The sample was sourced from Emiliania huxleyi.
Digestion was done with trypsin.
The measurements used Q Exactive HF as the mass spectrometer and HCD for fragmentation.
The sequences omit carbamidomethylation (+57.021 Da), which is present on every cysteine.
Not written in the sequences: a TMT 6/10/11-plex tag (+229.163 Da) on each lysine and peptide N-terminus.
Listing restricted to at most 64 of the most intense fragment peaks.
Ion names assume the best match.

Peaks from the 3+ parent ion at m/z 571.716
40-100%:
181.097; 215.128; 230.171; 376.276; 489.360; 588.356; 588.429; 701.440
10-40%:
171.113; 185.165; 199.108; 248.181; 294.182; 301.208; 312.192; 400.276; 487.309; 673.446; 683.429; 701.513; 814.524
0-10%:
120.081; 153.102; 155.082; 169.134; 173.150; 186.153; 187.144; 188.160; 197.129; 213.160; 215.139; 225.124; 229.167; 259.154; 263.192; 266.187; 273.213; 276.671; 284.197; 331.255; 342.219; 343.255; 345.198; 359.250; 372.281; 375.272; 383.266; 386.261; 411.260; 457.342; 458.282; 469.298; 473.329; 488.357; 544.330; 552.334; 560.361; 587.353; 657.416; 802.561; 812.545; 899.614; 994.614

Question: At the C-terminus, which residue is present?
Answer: Lysine, written K.

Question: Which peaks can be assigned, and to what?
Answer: 171.113 -> int. PT-CO, 181.097 -> int. PT-H2O, 185.165 -> int. IV-CO, 187.144 -> int. TL-CO, 197.129 -> int. TL-H2O, 199.108 -> int. PT, 213.160 -> int. IV, 215.139 -> int. TL, 230.171 -> cleaved tag, 273.213 -> a_1, 294.182 -> int. LPT-H2O, 301.208 -> b_1, 312.192 -> int. LPT, 359.250 -> y_1-NH3, 372.281 -> a_2, 376.276 -> y_1, 400.276 -> b_2, 411.260 -> int. PTIV, 469.298 -> b_3-H2O, 487.309 -> b_3, 489.360 -> y_2, 560.361 -> a_4, 588.356 -> b_4, 588.429 -> y_3, 673.446 -> a_5, 683.429 -> b_5-H2O, 701.440 -> b_5, 701.513 -> y_4, 802.561 -> y_5, 814.524 -> b_6, 899.614 -> y_6, 994.614 -> b_8-H2O

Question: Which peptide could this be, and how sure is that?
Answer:
* AVSTLLPTIVIK | 0.99

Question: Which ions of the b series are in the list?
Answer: b1, b2, b3, b4, b5 and b6.

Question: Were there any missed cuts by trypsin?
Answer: None were missed.

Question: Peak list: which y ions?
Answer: y1, y2, y3, y4, y5 and y6.

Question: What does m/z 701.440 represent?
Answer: The signal at m/z 701.440 corresponds to b_5, namely the first 5 residues (AVSTL), charge 1+.